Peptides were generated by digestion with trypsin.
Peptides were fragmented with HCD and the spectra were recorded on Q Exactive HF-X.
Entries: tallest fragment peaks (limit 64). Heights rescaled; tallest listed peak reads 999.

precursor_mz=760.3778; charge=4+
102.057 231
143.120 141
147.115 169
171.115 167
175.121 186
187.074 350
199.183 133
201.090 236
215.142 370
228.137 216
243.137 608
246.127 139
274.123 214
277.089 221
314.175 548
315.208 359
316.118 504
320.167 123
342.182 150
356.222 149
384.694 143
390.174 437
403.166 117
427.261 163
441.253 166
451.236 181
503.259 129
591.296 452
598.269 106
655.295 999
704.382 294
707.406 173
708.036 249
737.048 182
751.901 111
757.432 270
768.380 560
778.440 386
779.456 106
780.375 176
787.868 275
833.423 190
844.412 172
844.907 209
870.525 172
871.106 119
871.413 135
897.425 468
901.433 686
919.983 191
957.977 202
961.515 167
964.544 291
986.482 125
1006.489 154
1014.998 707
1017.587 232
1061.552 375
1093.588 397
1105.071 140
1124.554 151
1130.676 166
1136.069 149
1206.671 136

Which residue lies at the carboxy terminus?
Residue: arginine (R).

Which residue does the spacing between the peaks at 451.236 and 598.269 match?
The spacing comes out at 147.033. That corresponds to methionine (M) with oxidation, residue mass 147.035.

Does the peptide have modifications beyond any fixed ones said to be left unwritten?
Yes, oxidation on M24.

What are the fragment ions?
y1 175.121
y3 451.236
y4 598.269
y5 655.295
y6 768.380
y6 2+ 384.694
y7 897.425
y10 1124.554
y23 3+ 871.413
b2 243.137
b3 356.222
b4 427.261
b14 2+ 787.868
b15 2+ 844.412
b16 2+ 901.433
b17 2+ 957.977
b18 2+ 986.482
b19 2+ 1014.998
b21 2+ 1136.069
y5-CH4SO 591.296
y6-CH4SO 704.382
y7-CH4SO 833.423
b19-NH3 2+ 1006.489
a2 215.142
int LG-CO 143.120
int LG 171.115
int AD 187.074
int IN 228.137
int EAD 316.118
int NLGG 342.182
immonium E 102.057
b15 2+ isotope 844.907

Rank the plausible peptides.
IEIAQEADHVHTDDINLGGLELGM[+15.9949]FER (confidence 99%)
Probable second peptide in the scan: AELIESVATSTGLTK/2 at m/z 760.42, with y1 147.115, b2 201.090, b3 314.175, y7 707.406, y8 778.440, y10 964.544, y11 1093.588, y12 1206.671